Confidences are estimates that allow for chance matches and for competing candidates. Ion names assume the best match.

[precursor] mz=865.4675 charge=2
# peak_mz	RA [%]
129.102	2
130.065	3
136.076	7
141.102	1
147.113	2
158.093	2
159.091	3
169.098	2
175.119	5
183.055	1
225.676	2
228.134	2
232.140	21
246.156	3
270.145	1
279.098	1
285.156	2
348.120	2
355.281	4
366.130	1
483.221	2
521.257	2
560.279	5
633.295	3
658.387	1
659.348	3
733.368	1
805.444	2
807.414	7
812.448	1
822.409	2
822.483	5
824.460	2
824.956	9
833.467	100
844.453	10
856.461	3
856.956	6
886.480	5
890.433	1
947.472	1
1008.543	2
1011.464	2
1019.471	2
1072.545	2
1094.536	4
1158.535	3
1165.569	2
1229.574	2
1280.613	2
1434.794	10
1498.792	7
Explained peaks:
175.119: y1
232.140: y2
658.387: y6
844.453: y8
886.480: b8
1072.545: b10
1498.792: b14
158.093: y1-NH3
822.483: b8-CH4SO
1008.543: b10-CH4SO
1434.794: b14-CH4SO
355.281: a3
833.467: precursor-CH4SO++
856.461: precursor-H2O++
856.956: precursor-NH3++
Best match: RLIM(+15.99)GLADGEVLVDGR - very likely, 90%
Modifications: oxidation on M4
Chemical formula: C73H128N22O24S
Precursor error: +0.7 ppm
Bonds covered: 4 of 15
Observed mass: 1728.920 Da
Order not shown by the fragments: R1-D8, G9-E10, V11-D14

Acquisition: The peptides result from digestion with trypsin. The fragmentation method was HCD, and the measurements were made on Q Exactive HF.